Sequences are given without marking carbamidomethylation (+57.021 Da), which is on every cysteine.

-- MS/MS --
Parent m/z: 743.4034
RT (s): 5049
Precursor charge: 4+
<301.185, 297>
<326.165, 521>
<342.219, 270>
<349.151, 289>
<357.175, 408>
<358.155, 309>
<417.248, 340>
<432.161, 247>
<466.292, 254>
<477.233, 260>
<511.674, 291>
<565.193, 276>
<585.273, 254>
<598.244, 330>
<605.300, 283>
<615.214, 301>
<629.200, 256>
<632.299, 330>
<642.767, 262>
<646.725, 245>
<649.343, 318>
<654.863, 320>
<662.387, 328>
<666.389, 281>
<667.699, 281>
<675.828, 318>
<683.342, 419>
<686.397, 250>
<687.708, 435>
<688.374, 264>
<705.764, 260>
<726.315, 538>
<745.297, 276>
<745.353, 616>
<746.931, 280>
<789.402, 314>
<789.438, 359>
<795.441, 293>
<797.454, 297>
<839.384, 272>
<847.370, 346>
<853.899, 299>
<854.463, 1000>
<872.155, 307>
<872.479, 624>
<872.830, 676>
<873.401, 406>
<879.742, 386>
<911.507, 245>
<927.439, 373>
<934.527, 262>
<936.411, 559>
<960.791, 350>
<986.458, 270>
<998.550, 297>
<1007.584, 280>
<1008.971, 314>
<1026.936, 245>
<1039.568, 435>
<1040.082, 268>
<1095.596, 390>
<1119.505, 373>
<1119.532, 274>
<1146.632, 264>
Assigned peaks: 998.550 is y8, 854.463 is y15 2+, 1095.596 is y19 2+, 872.155 is y23 3+, 357.175 is b4, 1146.632 is b22-H2O 2+
Proposed peptide: GGLEPEVVLQQLMSGLAHLHSLHIVHR
Reliability: low
Precursor neutral mass: 2969.584 Da

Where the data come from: Species sampled: Homo sapiens. Recorded for this sample: material: esophagogastric junction tissue. Protease used: trypsin. Data acquired on autoflex.